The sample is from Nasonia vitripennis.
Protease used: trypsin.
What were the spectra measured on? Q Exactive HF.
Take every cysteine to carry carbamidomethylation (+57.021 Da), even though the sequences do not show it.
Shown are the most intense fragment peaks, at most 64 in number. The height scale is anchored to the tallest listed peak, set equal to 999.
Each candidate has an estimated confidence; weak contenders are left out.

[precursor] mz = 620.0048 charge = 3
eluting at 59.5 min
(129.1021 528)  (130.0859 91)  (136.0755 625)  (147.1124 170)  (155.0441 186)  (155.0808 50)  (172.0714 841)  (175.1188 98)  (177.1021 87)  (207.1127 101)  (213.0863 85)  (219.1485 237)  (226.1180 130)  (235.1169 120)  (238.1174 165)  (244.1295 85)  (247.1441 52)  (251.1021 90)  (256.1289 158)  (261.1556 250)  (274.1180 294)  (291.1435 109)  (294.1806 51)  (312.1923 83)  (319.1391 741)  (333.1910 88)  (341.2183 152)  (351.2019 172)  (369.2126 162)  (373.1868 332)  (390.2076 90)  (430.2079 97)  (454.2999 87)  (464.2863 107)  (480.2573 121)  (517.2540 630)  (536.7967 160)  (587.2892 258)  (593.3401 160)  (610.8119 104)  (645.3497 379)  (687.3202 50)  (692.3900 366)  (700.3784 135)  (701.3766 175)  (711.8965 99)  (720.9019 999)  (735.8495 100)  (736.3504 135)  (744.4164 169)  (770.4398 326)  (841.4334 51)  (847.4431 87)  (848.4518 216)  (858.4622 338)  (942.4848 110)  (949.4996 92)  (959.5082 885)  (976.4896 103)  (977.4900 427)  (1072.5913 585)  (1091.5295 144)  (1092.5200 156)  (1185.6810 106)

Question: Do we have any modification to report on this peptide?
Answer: No modification to report.

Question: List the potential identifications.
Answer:
1. GNFVGPTIITNVKPNMR 0.99

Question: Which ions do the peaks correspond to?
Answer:
m/z 155.0441: b2-NH3
m/z 155.0808: internal GP
m/z 172.0714: b2
m/z 175.1188: y1
m/z 219.1485: internal FV-CO
m/z 238.1174: internal GPT-H2O
m/z 247.1441: internal FV
m/z 256.1289: internal GPT
m/z 291.1435: a3
m/z 294.1806: internal PTI-H2O
m/z 312.1923: internal PTI
m/z 319.1391: b3
m/z 369.2126: internal GPTI
m/z 480.2573: y8²⁺
m/z 517.2540: y4
m/z 536.7967: y9²⁺
m/z 593.3401: y10²⁺
m/z 645.3497: y5
m/z 692.3900: y12²⁺
m/z 711.8965: y13-H2O²⁺
m/z 720.9019: y13²⁺
m/z 744.4164: y6
m/z 770.4398: y14²⁺
m/z 841.4334: y7-NH3
m/z 858.4622: y7
m/z 942.4848: y8-NH3
m/z 959.5082: y8
m/z 1072.5913: y9
m/z 1185.6810: y10
Likely interfering peptide: RAPFDLFENK (2+, m/z 618.82): y1 147.1124, y2 261.1556, b5 587.2892, b6 700.3784, b7 847.4431, b8 976.4896